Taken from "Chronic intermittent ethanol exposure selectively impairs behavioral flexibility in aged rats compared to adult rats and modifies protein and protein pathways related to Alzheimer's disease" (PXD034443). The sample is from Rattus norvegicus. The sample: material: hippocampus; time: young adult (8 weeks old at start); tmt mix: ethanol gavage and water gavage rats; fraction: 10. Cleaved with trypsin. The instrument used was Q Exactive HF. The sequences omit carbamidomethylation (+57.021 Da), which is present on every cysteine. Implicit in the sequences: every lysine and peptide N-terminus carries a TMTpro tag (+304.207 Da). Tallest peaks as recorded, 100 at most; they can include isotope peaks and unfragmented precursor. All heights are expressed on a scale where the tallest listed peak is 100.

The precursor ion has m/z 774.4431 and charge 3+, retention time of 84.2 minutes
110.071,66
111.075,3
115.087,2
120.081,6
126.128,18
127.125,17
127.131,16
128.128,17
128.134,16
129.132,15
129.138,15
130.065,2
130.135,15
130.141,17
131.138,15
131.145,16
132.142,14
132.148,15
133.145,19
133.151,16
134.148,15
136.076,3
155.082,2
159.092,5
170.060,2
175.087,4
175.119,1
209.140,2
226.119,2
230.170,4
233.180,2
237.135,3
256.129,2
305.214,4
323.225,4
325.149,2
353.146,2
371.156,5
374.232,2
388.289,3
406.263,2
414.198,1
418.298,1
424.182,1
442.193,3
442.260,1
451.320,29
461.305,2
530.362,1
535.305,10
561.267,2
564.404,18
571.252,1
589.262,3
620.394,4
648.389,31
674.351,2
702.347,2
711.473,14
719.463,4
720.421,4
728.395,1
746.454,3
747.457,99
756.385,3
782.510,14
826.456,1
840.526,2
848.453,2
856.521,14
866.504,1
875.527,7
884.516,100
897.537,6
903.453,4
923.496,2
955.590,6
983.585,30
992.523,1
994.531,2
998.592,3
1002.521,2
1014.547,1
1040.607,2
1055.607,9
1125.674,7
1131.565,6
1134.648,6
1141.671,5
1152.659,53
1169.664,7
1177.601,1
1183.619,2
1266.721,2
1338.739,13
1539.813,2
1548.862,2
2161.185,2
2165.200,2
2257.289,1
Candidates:
#1 TEIVHVWPGTDAFLK, 99%
Identified fragments: [(884.516, "b5"), (747.457, "b4"), (110.071, "imm. H"), (1152.659, "y8"), (648.389, "b3"), (983.585, "b6"), (451.320, "y1"), (133.145, "reporter ion"), (564.404, "y2"), (126.128, "reporter ion"), (130.141, "reporter ion"), (127.125, "reporter ion"), (128.128, "reporter ion"), (133.151, "reporter ion"), (127.131, "reporter ion"), (131.145, "reporter ion"), (128.134, "reporter ion"), (132.148, "reporter ion"), (129.138, "reporter ion"), (130.135, "reporter ion"), (131.138, "reporter ion"), (129.132, "reporter ion"), (134.148, "reporter ion"), (132.142, "reporter ion"), (711.473, "y3"), (782.510, "y4"), (856.521, "a5"), (1338.739, "y9"), (535.305, "b2"), (1055.607, "y7"), (1169.664, "b7"), (897.537, "y5"), (955.590, "a6"), (120.081, "imm. F"), (1134.648, "y8-H2O"), (371.156, "internal PGTD"), (1141.671, "a7"), (159.092, "imm. W"), (305.214, "whole tag"), (719.463, "a4"), (620.394, "a3"), (998.592, "y6"), (442.193, "internal PGTDA"), (237.135, "internal VH"), (589.262, "internal PGTDAF"), (111.075, "imm. H isotope"), (209.140, "internal VH-CO"), (406.263, "b1"), (1266.721, "b8"), (256.129, "internal PGT"), (1539.813, "b11"), (155.082, "internal PG"), (866.504, "b5-H2O")]